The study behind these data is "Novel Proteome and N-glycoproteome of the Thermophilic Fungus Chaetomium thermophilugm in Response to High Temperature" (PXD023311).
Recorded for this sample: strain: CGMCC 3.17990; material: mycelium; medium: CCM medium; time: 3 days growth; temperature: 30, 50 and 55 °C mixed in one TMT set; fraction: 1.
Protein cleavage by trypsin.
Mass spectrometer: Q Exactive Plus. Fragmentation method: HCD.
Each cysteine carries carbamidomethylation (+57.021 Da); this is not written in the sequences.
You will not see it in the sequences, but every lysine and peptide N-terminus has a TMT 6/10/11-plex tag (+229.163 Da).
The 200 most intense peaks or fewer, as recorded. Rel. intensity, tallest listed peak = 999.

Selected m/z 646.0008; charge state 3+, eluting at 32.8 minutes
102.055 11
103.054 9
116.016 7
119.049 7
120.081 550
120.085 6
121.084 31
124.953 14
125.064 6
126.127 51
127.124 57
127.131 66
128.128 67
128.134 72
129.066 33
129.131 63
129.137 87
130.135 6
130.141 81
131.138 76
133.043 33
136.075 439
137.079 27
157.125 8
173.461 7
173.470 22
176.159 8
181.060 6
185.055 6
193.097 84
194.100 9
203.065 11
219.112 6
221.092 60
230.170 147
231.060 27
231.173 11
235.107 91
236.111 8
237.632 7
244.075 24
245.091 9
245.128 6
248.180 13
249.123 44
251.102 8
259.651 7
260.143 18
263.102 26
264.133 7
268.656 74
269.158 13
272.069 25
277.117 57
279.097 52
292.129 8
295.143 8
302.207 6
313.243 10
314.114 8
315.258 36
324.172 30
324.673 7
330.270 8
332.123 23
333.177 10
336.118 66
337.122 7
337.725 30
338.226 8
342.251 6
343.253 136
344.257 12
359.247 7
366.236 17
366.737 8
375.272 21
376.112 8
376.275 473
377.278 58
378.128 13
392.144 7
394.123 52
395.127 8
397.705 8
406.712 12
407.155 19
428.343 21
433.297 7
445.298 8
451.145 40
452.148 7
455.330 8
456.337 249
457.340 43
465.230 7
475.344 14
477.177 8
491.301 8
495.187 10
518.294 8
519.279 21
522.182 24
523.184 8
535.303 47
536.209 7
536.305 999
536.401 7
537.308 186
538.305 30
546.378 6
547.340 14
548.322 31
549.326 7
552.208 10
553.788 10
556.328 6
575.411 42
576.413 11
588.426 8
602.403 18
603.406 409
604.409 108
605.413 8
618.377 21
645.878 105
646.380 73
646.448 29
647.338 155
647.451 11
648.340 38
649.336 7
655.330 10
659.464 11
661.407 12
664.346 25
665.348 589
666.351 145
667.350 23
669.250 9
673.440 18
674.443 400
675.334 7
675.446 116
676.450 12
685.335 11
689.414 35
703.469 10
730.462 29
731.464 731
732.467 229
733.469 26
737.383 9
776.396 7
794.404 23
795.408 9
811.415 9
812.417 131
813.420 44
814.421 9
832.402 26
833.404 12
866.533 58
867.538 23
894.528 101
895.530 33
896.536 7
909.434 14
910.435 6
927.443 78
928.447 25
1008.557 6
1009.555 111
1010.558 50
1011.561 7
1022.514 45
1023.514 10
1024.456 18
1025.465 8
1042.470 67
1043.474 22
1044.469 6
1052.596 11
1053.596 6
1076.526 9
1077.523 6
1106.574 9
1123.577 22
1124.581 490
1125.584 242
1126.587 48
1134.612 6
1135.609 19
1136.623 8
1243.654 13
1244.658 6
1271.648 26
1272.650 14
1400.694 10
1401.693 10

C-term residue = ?
K, lysine.

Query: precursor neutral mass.
Take the m/z, subtract 1.00728, multiply what remains by 3, and you get 1934.981 Da.

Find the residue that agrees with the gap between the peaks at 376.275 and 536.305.
Gap of 160.030 observed, consistent with residue mass 160.031 for cysteine (C) with carbamidomethylation.

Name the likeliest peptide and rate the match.
LLFAGYDDFECK - high

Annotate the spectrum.
376.28: y1 +K, 536.31: y2 +C, 268.66: y2 2+, 665.35: y3 +E, 333.18: y3 2+, 812.42: y4 +F, 406.71: y4 2+, 927.44: y5 +D, 1042.47: y6 +D, 343.25: b1 +L, 456.34: b2 +L, 603.41: b3 +F, 674.44: b4 +A, 731.46: b5 +G, 894.53: b6 +Y, 1009.56: b7 +D, 1124.58: b8 +D, 1271.65: b9 +F, 1400.69: b10 +E, 359.25: y1-NH3, 518.29: y2-H2O, 519.28: y2-NH3, 260.14: y2-NH3 2+, 647.34: y3-H2O, 324.17: y3-H2O 2+, 794.40: y4-H2O, 397.71: y4-H2O 2+, 909.43: y5-H2O, 1024.46: y6-H2O, 1106.57: b8-H2O, 315.26: a1, 428.34: a2, 575.41: a3, 646.45: a4, 703.47: a5, 866.53: a6, 1243.65: a9, 129.07: internal-AG, 193.10: internal-GY-CO, 203.07: internal-DD-CO, 219.11: internal-FA, 221.09: internal-GY, 231.06: internal-DD, 235.11: internal-DF-CO, 249.12: internal-FE-CO, 251.10: internal-YD-CO, 263.10: internal-DF, 277.12: internal-FE, 279.10: internal-YD, 292.13: internal-AGY, 336.12: internal-GYD, 378.13: internal-DDF, 392.14: internal-DFE, 394.12: internal-YDD, 407.16: internal-AGYD, 451.15: internal-GYDD, 102.06: imm. E, 120.08: imm. F, 133.04: imm. C(cam), 136.08: imm. Y, 230.17: whole tag, 126.13: reporter, 127.12: reporter, 127.13: reporter, 128.13: reporter, 128.13: reporter, 129.13: reporter, 129.14: reporter, 130.14: reporter, 130.14: reporter, 131.14: reporter, 121.08: imm. F M+1, 137.08: imm. Y M+1, 194.10: internal-GY-CO M+1, 231.17: whole tag M+1, 236.11: internal-DF-CO M+1, 269.16: y2 2+ M+1, 324.67: y3-H2O 2+ M+1, 337.12: internal-GYD M+1, 344.26: b1 M+1, 377.28: y1 M+1, 395.13: internal-YDD M+1, 452.15: internal-GYDD M+1, 457.34: b2 M+1, 537.31: y2 M+1, 576.41: a3 M+1, 604.41: b3 M+1, 605.41: b3 M+2, 647.45: a4 M+1, 648.34: y3-H2O M+1, 666.35: y3 M+1, 667.35: y3 M+2, 675.45: b4 M+1, 676.45: b4 M+2, 732.47: b5 M+1, 733.47: b5 M+2, 795.41: y4-H2O M+1, 813.42: y4 M+1, 814.42: y4 M+2, 867.54: a6 M+1, 895.53: b6 M+1, 896.54: b6 M+2, 910.44: y5-H2O M+1, 928.45: y5 M+1, 1010.56: b7 M+1, 1011.56: b7 M+2, 1025.47: y6-H2O M+1, 1043.47: y6 M+1, 1044.47: y6 M+2, 1125.58: b8 M+1, 1126.59: b8 M+2, 1244.66: a9 M+1, 1272.65: b9 M+1, 1401.69: b10 M+1

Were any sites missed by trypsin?
Missed sites: 0.

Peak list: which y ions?
y1, y2, y3, y4, y5 and y6.